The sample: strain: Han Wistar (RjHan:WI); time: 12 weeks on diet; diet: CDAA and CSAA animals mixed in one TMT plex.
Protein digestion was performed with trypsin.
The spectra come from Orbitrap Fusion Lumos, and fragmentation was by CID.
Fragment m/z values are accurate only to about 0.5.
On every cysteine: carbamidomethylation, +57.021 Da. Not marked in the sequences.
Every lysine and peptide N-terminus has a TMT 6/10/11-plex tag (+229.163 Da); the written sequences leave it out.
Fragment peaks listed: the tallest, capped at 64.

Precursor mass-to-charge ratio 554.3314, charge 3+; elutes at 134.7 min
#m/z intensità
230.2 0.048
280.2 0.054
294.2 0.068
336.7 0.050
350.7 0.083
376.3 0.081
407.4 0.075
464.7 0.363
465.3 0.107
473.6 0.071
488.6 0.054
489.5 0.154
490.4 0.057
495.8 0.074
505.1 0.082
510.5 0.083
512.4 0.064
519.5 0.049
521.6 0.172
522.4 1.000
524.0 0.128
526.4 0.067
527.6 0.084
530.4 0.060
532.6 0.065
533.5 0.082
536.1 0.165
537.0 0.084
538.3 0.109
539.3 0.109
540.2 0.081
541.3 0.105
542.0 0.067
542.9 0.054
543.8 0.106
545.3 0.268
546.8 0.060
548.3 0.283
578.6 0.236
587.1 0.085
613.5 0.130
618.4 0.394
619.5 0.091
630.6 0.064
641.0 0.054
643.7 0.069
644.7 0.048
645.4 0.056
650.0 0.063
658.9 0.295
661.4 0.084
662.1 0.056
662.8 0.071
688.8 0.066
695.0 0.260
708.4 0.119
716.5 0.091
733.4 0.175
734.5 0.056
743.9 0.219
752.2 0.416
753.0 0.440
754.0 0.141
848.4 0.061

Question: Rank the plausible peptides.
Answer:
- KILDDICVAR	99%

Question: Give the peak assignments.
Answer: {"522.4": "b5(2+)", "618.4": "y5", "464.7": "b4(2+)", "658.9": "b7(2+)", "743.9": "b9(2+)", "733.4": "y6", "708.4": "b8(2+)", "619.5": "y5 isotope", "350.7": "b2(2+)", "505.1": "y4", "848.4": "y7", "734.5": "y6 isotope"}

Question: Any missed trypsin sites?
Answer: After K1; 1 in total.

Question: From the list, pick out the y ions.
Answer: y4, y5, y6 and y7.

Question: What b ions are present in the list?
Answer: b2, b4, b5, b7, b8 and b9.